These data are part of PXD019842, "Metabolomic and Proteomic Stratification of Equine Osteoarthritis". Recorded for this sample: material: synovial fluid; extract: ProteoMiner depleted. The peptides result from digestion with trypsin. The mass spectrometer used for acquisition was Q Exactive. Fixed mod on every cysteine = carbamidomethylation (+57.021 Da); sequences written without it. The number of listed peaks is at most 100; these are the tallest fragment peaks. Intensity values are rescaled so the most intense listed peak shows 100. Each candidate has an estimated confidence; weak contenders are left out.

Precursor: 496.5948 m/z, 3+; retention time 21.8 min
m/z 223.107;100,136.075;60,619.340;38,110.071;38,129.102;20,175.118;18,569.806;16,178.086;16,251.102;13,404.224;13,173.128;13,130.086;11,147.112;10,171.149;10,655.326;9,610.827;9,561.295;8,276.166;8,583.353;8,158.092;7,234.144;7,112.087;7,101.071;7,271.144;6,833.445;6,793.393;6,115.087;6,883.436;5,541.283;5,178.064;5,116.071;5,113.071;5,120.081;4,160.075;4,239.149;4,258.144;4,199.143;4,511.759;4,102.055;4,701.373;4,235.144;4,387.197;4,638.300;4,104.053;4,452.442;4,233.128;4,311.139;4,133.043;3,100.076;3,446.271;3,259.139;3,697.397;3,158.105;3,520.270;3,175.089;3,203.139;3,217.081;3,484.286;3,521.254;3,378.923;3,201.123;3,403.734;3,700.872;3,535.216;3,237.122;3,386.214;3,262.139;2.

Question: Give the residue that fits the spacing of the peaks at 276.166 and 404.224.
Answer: A difference of 128.058 is observed; it matches glutamine (Q), residue mass 128.059.

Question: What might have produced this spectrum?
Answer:
  SYVVRLDNHQTR [99%]

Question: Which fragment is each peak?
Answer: y1 175.118 | y2 276.166 | y3 404.224 | y4 541.283 | y4^2 271.144 | y5 655.326 | y7 883.436 | y8^2 520.270 | y9^2 569.806 | y10^2 619.340 | y11^2 700.872 | b2 251.102 | b7 833.445 | y1-17 158.092 | y2-17 259.139 | y3-18 386.214 | y3-17 387.197 | y4-18^2 262.139 | y5-17 638.300 | y8-17^2 511.759 | y9-17^2 561.295 | y10-17^2 610.827 | a2 223.107 | internal-VV-28 171.149 | internal-VV 199.143 | internal-VRLD 484.286 | immonium Q 101.071 | immonium H 110.071 | immonium R-17 112.087 | immonium Y 136.075 | y11^2 iso1 701.373

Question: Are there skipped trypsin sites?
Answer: The count is 1, after R5.

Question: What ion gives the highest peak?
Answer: Peak at m/z 223.107, assigned a2: the first 2 residues (SY), charge 1+, minus CO.

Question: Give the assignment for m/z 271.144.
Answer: What appears at m/z 271.144 is y4^2, namely the last 4 residues (HQTR), charge 2+.